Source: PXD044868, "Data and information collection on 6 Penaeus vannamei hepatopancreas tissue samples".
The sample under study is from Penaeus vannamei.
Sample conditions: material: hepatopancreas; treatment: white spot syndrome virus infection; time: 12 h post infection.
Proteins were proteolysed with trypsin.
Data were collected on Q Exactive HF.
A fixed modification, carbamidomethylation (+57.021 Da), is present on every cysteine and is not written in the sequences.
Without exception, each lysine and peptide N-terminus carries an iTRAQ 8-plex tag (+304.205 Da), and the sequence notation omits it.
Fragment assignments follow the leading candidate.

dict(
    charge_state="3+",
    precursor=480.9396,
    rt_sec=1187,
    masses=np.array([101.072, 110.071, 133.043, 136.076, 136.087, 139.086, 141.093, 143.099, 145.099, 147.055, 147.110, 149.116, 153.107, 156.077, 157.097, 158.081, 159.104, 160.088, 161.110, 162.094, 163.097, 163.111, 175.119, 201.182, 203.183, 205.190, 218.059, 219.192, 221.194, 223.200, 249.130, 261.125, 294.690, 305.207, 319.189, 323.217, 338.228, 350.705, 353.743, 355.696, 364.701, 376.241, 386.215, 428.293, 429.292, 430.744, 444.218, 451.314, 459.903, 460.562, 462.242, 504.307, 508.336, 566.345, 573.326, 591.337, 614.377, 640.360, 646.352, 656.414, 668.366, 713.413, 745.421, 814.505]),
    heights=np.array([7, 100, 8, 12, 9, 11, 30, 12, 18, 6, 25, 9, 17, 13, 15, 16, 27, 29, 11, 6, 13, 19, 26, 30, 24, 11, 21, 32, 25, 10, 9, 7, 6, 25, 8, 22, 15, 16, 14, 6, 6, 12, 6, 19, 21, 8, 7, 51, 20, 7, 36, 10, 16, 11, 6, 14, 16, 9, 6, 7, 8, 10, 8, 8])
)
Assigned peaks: 101.07 -> immonium Q; 110.07 -> immonium H; 355.70 -> b4-H2O^2; 364.70 -> b4^2; 451.31 -> y1; 504.31 -> b2; 566.35 -> y2; 573.33 -> b3-H2O; 591.34 -> b3; 713.41 -> y3
Interpretation: AQSHFDK (high)
Theoretical neutral mass: 1439.7982 Da
Explained intensity: 21%
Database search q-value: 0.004
Species: Penaeus vannamei
Order not fixed by the main ion series: A1-Q2